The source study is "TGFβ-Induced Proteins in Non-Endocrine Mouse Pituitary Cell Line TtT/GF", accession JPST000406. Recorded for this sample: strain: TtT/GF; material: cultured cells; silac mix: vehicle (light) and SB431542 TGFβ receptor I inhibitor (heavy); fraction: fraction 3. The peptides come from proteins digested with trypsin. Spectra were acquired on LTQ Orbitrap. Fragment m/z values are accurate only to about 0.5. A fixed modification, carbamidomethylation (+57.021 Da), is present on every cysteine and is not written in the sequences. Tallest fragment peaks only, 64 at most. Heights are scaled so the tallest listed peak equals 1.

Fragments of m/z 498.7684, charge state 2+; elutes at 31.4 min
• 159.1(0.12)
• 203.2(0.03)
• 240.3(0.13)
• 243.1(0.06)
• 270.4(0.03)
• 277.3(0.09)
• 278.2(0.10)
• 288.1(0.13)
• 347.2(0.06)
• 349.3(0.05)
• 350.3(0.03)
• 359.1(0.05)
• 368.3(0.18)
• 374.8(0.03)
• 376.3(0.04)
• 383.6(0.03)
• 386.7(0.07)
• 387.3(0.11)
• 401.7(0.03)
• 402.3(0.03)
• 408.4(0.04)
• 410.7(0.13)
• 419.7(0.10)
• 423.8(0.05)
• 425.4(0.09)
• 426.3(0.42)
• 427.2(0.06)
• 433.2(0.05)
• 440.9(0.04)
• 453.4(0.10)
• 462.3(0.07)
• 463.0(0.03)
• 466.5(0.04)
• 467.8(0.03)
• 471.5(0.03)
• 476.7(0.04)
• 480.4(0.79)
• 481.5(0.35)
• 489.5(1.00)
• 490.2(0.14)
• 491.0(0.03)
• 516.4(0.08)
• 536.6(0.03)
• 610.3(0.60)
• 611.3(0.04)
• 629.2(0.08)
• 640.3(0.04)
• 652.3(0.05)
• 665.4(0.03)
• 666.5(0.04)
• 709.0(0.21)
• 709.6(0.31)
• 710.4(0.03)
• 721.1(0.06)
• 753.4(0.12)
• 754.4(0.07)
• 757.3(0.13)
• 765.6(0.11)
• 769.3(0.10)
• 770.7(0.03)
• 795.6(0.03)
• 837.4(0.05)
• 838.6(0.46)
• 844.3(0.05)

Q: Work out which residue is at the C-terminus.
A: Lysine (K)

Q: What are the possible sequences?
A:
#1 SAEVELQSK(+6) (high)

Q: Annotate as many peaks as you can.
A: b2 159.1, y2 240.3, b3 288.1, y3 368.3, b4 387.3, y7++ 419.7, precursor-H2O++ 489.5, b5 516.4, y5 610.3, b6 629.2, y6 709.6, y6 13C 710.4, b7 757.3, y7 838.6, b8 844.3

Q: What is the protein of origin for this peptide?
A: Plectin (Plec, Q9QXS1), residues 1718 to 1726.